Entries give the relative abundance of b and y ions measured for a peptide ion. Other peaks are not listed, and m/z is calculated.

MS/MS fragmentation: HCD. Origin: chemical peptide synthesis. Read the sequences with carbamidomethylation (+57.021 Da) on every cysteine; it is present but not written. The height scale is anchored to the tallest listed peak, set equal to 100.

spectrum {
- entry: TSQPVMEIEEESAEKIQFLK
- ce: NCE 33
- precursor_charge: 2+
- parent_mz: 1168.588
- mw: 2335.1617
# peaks
147.113 12 <y1>
317.146 17 <b3>
407.265 30 <y3>
414.198 14 <b4>
513.267 32 <b5>
535.324 28 <y4>
648.408 18 <y5>
776.503 41 <y6>
905.545 11 <y7>
912.458 28 <y15++>
976.583 15 <y8>
1010.519 100 <y17++>
1063.615 33 <y9>
1192.657 14 <y10>
1321.700 29 <y11>
1450.742 43 <y12>
1563.826 12 <y13>
1692.869 11 <y14>
}

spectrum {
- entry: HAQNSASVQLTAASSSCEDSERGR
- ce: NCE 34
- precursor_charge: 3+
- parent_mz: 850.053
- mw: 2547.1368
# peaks
209.103 100 <b2>
232.140 16 <y2>
302.662 33 <y5++>
604.316 30 <y5>
696.306 15 <b7>
877.392 25 <y16++>
926.926 21 <y17++>
970.442 32 <y18++>
1005.961 24 <y19++>
1049.477 24 <y20++>
1106.498 36 <y21++>
1170.528 87 <y22++>
1206.046 58 <y23++>
}

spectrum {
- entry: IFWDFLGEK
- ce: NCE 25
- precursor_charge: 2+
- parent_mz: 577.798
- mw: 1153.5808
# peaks
147.113 1 <y1>
261.160 28 <b2>
276.155 1 <y2>
333.177 4 <y3>
446.261 2 <y4>
447.239 1 <b3>
447.721 4 <y7++>
521.256 9 <y8++>
562.266 1 <b4>
593.329 6 <y5>
708.356 17 <y6>
822.419 1 <b6>
894.436 100 <y7>
1008.483 1 <b8>
1041.504 24 <y8>
}

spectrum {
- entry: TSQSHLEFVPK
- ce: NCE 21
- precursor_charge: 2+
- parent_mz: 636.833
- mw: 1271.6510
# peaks
147.113 2 <y1>
189.087 4 <b2>
244.166 100 <y2>
317.146 3 <b3>
343.234 7 <y3>
404.178 5 <b4>
435.248 1 <y7++>
478.764 2 <y8++>
490.302 11 <y4>
515.254 1 <b9++>
541.237 6 <b5>
542.793 28 <y9++>
563.780 4 <b10++>
586.309 13 <y10++>
619.345 13 <y5>
654.321 9 <b6>
732.429 11 <y6>
783.363 10 <b7>
869.488 10 <y7>
930.432 13 <b8>
956.520 15 <y8>
1029.500 91 <b9>
1084.579 3 <y9>
}

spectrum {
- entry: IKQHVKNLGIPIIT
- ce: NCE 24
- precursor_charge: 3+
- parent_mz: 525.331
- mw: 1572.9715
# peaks
120.066 21 <y1>
233.150 11 <y2>
242.186 1 <b2>
367.737 1 <b6++>
370.245 1 <b3>
424.759 1 <b7++>
443.286 2 <y4>
481.301 1 <b8++>
507.304 1 <b4>
509.811 1 <b9++>
566.353 18 <b10++>
606.372 3 <b5>
614.880 17 <b11++>
671.422 100 <b12++>
727.964 33 <b13++>
1018.616 1 <b9>
1131.700 4 <b10>
}

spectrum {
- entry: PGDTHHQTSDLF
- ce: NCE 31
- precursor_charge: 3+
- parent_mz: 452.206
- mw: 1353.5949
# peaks
155.081 4 <b2>
166.086 75 <y1>
270.108 8 <b3>
279.170 3 <y2>
323.141 2 <b6++>
371.156 2 <b4>
387.170 14 <b7++>
437.694 11 <b8++>
481.210 8 <b9++>
508.215 11 <b5>
538.723 100 <b10++>
595.265 3 <b11++>
645.274 11 <b6>
773.333 5 <b7>
874.380 1 <b8>
1076.439 13 <b10>
}

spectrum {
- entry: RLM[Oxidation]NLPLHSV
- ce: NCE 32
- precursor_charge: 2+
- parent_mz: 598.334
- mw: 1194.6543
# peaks
118.086 1 <y1>
205.118 6 <y2>
322.681 10 <b5++>
342.177 28 <y3>
371.207 6 <b6++>
417.228 2 <b3>
455.261 2 <y4>
496.279 33 <b8++>
531.271 14 <b4>
539.795 26 <b9++>
552.314 5 <y5>
644.355 25 <b5>
665.398 1 <y6>
741.408 2 <b6>
854.492 100 <b7>
991.551 2 <b8>
}

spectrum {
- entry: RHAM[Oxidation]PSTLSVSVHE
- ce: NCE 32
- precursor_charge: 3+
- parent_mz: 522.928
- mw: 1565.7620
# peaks
147.587 1 <b2++>
148.060 1 <y1>
183.106 13 <b3++>
256.624 73 <b4++>
285.119 90 <y2>
294.167 16 <b2>
305.150 8 <b5++>
348.666 10 <b6++>
365.204 34 <b3>
384.188 12 <y3>
399.190 5 <b7++>
455.732 2 <b8++>
471.220 30 <y4>
499.248 5 <b9++>
512.240 100 <b4>
528.272 5 <y10++>
570.288 18 <y5>
609.293 1 <b5>
657.320 57 <y6>
696.325 6 <b6>
770.404 20 <y7>
797.372 17 <b7>
871.452 20 <y8>
910.456 4 <b8>
958.484 6 <y9>
1055.537 6 <y10>
}

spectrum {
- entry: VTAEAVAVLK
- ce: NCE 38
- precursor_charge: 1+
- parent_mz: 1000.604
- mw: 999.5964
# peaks
147.113 47 <y1>
201.123 59 <b2>
260.197 40 <y2>
272.160 27 <b3>
401.203 53 <b4>
430.302 31 <y4>
472.240 100 <b5>
571.309 50 <b6>
642.346 12 <b7>
}

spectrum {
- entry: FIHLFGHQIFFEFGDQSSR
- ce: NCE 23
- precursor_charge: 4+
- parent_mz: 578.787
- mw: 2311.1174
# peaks
175.119 3 <y1>
239.124 7 <y4++>
261.160 2 <b2>
262.151 8 <y2>
296.638 7 <y5++>
325.149 7 <y6++>
349.183 31 <y3>
398.683 26 <y7++>
477.242 31 <y4>
490.759 7 <b8++>
506.263 8 <b12+++>
547.301 16 <b9++>
574.293 16 <b14+++>
592.269 18 <y5>
620.835 35 <b10++>
649.290 40 <y6>
658.371 3 <b5>
694.369 41 <b11++>
758.890 100 <b12++>
796.358 11 <y7>
832.425 13 <b13++>
860.935 8 <b14++>
918.449 4 <b15++>
1093.594 5 <b9>
1240.663 3 <b10>
}

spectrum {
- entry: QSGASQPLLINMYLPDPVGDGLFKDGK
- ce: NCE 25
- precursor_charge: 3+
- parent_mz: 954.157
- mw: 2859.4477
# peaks
204.134 8 <y2>
216.098 17 <b2>
273.119 4 <b3>
319.161 5 <y3>
344.156 12 <b4>
382.719 1 <y7++>
431.188 12 <b5>
447.256 4 <y4>
468.743 2 <y9++>
559.247 15 <b6>
566.803 45 <y11++>
594.325 3 <y5>
624.317 2 <y12++>
672.843 63 <y13++>
729.385 13 <y14++>
764.430 15 <y7>
769.384 3 <b8>
810.917 5 <y15++>
876.437 5 <y16++>
879.457 2 <y8>
882.468 6 <b9>
933.459 19 <y17++>
936.479 12 <y9>
990.001 15 <y18++>
995.552 7 <b10>
1046.543 10 <y19++>
1103.085 2 <y20++>
1109.595 7 <b11>
1132.600 27 <y11>
1151.611 100 <y21++>
1215.641 10 <y22++>
1240.635 5 <b12>
1247.627 3 <y12>
1259.156 15 <y23++>
1294.675 3 <y24++>
1323.186 14 <y25++>
1344.679 59 <y13>
1366.702 6 <y26++>
1403.699 3 <b13>
1457.763 7 <y14>
1516.783 4 <b14>
1620.827 4 <y15>
}